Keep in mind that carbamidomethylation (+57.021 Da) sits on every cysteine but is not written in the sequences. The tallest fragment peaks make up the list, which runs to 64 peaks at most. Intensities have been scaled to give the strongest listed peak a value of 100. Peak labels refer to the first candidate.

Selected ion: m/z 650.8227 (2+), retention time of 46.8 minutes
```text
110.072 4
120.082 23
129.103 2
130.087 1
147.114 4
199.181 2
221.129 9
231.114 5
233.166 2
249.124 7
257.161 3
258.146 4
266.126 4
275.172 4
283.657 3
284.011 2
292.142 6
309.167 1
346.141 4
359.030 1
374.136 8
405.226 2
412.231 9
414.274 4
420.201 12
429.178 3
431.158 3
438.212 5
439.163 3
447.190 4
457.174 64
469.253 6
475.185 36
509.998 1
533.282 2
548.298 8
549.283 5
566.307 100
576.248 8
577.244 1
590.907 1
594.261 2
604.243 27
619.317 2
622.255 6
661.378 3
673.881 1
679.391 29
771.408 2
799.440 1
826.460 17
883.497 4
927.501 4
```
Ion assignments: 147.114 = y1 +K; 275.172 = y2 +Q; 412.231 = y3 +H; 469.253 = y4 +G; 566.307 = y5 +P; 283.657 = y5++; 679.391 = y6 +L; 826.460 = y7 +F; 927.501 = y8 +T; 374.136 = b3 +[Gln->pyro-Glu]-QDF; 475.185 = b4 +T; 622.255 = b5 +F; 129.103 = y1-H2O; 130.087 = y1-NH3; 257.161 = y2-H2O; 258.146 = y2-NH3; 549.283 = y5-NH3; 457.174 = b4-H2O; 604.243 = b5-H2O; 346.141 = a3; 447.190 = a4; 594.261 = a5; 221.129 = int. FT-CO; 231.114 = int. FT-H2O; 249.124 = int. FT; 266.126 = int. HQ; 292.142 = int. PGH; 405.226 = int. LPGH; 420.201 = int. PGHQ; 110.072 = imm. H; 120.082 = imm. F
Proposed peptide: [Gln->pyro-Glu]-QDFTFLPGHQK (confidence 0.99)
Calculated monoisotopic mass: 1299.6248 Da | Share of listed intensity explained: 87% | Bond coverage: 8 of 10 | Protein: Protein CNPPD1 (CNPPD1, Q9BV87) | Location: 20-30 | Organism: Homo sapiens

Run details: The sample was prepared from Homo sapiens. The fragmentation method was HCD.